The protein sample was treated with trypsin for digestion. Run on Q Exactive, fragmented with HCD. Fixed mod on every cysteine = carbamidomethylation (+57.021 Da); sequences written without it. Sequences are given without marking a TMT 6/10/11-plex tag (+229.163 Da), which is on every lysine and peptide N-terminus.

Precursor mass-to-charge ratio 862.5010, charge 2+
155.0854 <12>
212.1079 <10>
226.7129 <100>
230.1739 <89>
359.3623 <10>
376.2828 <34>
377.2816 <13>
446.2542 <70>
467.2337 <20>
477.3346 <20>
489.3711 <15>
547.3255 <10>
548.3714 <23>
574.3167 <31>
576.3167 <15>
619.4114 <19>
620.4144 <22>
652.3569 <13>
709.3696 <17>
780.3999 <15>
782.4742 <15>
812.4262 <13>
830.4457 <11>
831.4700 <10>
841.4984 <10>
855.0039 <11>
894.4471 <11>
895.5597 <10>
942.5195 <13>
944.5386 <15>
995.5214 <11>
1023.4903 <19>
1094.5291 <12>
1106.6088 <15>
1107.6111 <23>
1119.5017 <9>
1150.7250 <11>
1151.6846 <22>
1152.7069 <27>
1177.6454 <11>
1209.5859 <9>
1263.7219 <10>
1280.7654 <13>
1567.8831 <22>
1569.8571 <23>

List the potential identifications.
#1 TDQPASLYAATK, probability 0.99

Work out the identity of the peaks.
230.1739,cleaved tag
376.2828,y1
377.2816,y1 isotope
446.2542,b2
477.3346,y2
548.3714,y3
574.3167,b3
619.4114,y4
782.4742,y5
812.4262,b6-17
895.5597,y6
942.5195,b7

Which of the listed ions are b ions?
b2, b3 and b7.